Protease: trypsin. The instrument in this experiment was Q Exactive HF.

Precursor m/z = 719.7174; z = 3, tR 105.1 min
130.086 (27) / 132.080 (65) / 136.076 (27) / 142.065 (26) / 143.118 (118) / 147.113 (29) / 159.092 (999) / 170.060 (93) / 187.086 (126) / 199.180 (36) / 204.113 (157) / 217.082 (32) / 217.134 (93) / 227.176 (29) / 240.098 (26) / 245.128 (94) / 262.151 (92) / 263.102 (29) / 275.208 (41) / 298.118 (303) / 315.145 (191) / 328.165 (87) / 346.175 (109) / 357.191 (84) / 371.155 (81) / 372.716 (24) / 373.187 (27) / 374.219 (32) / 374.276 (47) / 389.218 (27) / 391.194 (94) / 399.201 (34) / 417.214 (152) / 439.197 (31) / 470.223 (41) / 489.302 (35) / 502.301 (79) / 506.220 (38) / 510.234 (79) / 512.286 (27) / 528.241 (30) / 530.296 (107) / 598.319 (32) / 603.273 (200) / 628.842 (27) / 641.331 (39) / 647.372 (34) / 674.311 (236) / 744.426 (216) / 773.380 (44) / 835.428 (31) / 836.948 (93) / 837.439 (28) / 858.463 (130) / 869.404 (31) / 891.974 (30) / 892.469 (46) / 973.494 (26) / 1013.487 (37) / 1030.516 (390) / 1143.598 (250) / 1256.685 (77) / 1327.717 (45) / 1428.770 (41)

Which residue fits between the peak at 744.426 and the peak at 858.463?
Between the peaks lies a gap of 114.037, matching asparagine (N), for which the residue mass is 114.043.

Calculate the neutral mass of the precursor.
From (m/z − 1.00728) × 3 we get 2156.130 Da.

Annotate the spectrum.
- 147.113: y1
- 275.208: y2
- 374.276: y3
- 489.302: y4
- 647.372: y6
- 744.426: y7
- 372.716: y7++
- 858.463: y8
- 973.494: y9
- 1030.516: y10
- 1143.598: y11
- 1256.685: y12
- 628.842: y12++
- 1327.717: y13
- 1428.770: y14
- 836.948: y16++
- 357.191: b3
- 130.086: y1-NH3
- 1013.487: y10-NH3
- 891.974: y17-H2O++
- 892.469: y17-NH3++
- 143.118: a2
- 199.180: internal-LL-CO
- 217.134: internal-PF-CO
- 227.176: internal-LL
- 245.128: internal-PF
- 315.145: internal-WQ
- 328.165: internal-PFT-H2O
- 346.175: internal-PFT
- 371.155: internal-PSAD
- 373.187: internal-QPF
- 417.214: internal-PFTA
- 470.223: internal-PSADV
- 530.296: internal-PFTAL
- 598.319: internal-PSADVK
- 159.092: imm. W

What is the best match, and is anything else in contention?
1) GLWQPFTALLGDNPSADVKK (99%)